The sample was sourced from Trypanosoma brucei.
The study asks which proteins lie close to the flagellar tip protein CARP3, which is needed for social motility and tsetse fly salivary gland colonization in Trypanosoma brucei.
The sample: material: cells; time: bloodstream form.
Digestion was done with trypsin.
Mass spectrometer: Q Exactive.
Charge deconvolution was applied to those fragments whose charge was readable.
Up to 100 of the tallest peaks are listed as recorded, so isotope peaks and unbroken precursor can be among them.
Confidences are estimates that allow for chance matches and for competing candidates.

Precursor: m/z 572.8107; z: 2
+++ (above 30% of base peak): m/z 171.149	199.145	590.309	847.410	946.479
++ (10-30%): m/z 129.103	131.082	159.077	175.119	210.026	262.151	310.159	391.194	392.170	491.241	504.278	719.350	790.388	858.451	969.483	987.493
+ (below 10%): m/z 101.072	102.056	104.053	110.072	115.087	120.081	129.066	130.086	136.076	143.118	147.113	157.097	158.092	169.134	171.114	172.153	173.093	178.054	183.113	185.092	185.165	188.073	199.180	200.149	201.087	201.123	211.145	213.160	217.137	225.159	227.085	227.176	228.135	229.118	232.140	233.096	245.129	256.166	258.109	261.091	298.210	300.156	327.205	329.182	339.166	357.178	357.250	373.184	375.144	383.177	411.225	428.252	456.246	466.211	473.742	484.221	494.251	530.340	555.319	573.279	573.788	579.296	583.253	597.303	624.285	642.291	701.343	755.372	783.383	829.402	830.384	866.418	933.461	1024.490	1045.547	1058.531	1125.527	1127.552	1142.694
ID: VVVGAEVVC[+57.0215]GR
Est. probability: 99%
Calculated monoisotopic mass: 1143.6070 Da; Error: -0.2 ppm; Source protein: Voltage-dependent anion-selective channel (25N14.5, Q586M2); Organism: Trypanosoma brucei; Precursor neutral mass: 1143.607 Da; Order not shown by the fragments: none
Annotation: 101.072 is int. GA-CO | 102.056 is Imm-E | 129.066 is int. GA | 129.103 is int. VG-CO | 157.097 is int. VG | 158.092 is y1-NH3 | 171.149 is a2 | 172.153 is a2 isotope | 173.093 is int. AE-CO | 175.119 is y1 | 199.145 is b2 | 200.149 is b2 isotope | 201.087 is int. AE | 201.123 is int. EV-CO | 228.135 is int. VGA | 229.118 is int. EV | 232.140 is y2 | 256.166 is int. VVG | 258.109 is int. GAE | 298.210 is b3 | 300.156 is int. AEV | 327.205 is int. VVGA | 357.178 is int. VGAE | 375.144 is y3-NH3 | 392.170 is y3 | 473.742 is y9++ | 491.241 is y4 | 555.319 is b6 | 590.309 is y5 | 701.343 is y6-H2O | 719.350 is y6 | 790.388 is y7 | 829.402 is y8-H2O | 830.384 is y8-NH3 | 847.410 is y8 | 946.479 is y9 | 1045.547 is y10